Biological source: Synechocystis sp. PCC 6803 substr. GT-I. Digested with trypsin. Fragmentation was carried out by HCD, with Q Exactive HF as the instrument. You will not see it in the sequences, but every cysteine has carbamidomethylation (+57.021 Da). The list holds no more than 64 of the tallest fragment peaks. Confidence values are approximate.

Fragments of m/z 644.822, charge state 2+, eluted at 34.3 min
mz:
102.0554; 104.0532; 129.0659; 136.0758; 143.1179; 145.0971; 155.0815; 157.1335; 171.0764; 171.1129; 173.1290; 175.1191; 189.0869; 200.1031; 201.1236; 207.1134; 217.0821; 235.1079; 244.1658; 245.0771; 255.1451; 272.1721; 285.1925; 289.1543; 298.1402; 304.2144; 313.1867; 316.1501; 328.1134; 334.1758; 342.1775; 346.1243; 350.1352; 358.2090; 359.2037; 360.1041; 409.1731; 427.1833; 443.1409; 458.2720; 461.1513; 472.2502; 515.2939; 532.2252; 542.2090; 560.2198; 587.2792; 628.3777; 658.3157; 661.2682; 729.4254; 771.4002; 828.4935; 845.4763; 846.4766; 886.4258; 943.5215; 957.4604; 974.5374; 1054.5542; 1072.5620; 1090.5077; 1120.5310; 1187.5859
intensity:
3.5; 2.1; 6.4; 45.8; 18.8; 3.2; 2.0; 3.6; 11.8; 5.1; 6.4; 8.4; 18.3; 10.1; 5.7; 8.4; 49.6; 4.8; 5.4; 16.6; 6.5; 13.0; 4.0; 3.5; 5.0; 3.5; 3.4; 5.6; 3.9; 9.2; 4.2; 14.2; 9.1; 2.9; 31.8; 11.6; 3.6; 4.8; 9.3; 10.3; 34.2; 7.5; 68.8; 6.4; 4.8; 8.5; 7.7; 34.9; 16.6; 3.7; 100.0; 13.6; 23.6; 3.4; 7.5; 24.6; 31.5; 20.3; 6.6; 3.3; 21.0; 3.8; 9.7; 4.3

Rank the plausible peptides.
TDEDVTLGVSPR
Reliability: secure, 99%

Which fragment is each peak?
{"102.0554": "immonium E", "173.1290": "VT-CO internal", "175.1191": "y1", "189.0869": "a2", "201.1236": "VT internal", "217.0821": "b2", "245.0771": "DE internal", "255.1451": "y2-NH3", "272.1721": "y2", "298.1402": "DVT-H2O internal", "316.1501": "DVT internal", "328.1134": "b3-H2O", "342.1775": "y3-NH3", "346.1243": "b3", "359.2037": "y3", "360.1041": "DED internal", "443.1409": "b4-H2O", "458.2720": "y4", "461.1513": "b4", "515.2939": "y5", "532.2252": "a5", "542.2090": "b5-H2O", "560.2198": "b5", "628.3777": "y6", "661.2682": "b6", "729.4254": "y7", "828.4935": "y8", "943.5215": "y9", "1054.5542": "y10-H2O", "1072.5620": "y10", "1187.5859": "y11"}
Another precursor seems to contribute: GIYADLADNNPK, charge 2, m/z 645.82; its peaks: b2 171.1129, y2 244.1658, b3 334.1758, y3 358.2090, y4 472.2502, y5 587.2792, y6 658.3157, y7 771.4002, y8 886.4258, y9 957.4604, y10 1120.5310